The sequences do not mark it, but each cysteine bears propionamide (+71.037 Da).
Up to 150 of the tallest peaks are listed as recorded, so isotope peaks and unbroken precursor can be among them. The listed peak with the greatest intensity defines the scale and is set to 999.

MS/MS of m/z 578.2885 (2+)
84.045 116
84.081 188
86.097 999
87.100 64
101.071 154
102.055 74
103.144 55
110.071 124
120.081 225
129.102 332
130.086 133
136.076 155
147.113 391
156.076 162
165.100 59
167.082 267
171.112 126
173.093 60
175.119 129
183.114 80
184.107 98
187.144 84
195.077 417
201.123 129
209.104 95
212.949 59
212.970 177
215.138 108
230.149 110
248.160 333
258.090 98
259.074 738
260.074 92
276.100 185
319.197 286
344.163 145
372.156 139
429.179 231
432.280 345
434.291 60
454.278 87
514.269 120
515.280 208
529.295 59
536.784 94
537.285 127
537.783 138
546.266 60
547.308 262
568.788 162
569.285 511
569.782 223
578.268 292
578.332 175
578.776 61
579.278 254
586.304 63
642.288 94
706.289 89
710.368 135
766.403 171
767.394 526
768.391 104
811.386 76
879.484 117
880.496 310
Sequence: QM[Oxidation]IGYN[Deamidated]LATK
Conf.: secure, 99%
Molecular formula: C50H82N12O17S
Error: -1.5 ppm
Bonds covered: 8 of 9
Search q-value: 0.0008
Fragment ions: immonium Q-NH3 84.045; immonium K-NH3 84.081; immonium L/I 86.097; immonium L/I isotope 87.100; a1 101.071; y1-H2O 129.102; y1-NH3 130.086; immonium Y 136.076; y1 147.113; int IG 171.112; int AT 173.093; y2-H2O 230.149; y2 248.160; b2-H2O 258.090; b2-NH3 259.074; b2 276.100; y3 319.197; b3-NH3 372.156; b4-NH3 429.179; y4 432.280; y5-H2O 529.295; y5 547.308; precursor-H2O++ 569.285; precursor-H2O++ isotope 569.782; b6-H2O 706.289; y6 710.368; y7 767.394; y7 isotope 768.391

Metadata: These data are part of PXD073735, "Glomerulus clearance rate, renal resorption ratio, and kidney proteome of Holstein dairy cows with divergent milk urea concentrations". Sample from Bos taurus. The sample: strain: German Holstein; material: kidney cortex and medulla; medium: total mixed ration, 15% crude protein. Protease for the digest: trypsin. Source instrument: Q Exactive HF.